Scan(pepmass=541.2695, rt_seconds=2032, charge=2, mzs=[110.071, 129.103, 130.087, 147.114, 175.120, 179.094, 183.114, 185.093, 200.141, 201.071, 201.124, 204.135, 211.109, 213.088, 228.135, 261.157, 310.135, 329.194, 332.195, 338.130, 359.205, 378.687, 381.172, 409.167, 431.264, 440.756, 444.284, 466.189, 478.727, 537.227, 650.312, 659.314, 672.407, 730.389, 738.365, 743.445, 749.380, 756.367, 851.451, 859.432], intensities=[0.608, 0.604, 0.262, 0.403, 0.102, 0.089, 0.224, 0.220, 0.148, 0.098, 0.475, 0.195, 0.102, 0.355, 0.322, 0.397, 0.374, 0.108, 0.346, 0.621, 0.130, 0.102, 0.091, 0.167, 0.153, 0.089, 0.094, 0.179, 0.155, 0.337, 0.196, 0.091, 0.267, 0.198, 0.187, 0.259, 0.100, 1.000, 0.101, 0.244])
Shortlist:
- DPIPSNEGPR (0.99)
Mods: none
Elemental formula: C45H72N14O17
Theoretical neutral mass: 1080.5200 Da
Precursor mass error: +4.1 ppm
Cleavages seen: 5 of 9
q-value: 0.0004
Residues the ladder does not order: D1-P2, S5-E7, G8-P9
Fragment assignments: {"y7": 756.367, "b2": 213.088, "a2": 185.093, "y3": 329.194, "y1": 175.120, "y7 2+": 378.687, "y6": 659.314}

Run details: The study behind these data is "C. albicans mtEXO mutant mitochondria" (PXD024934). The specimen is from Candida albicans. Recorded for this sample: material: isolated mitochondria; extract: FASP trypsin digest. Peptides were produced with trypsin as the protease. The fragmentation method was HCD, and the measurements were made on LTQ Orbitrap Elite.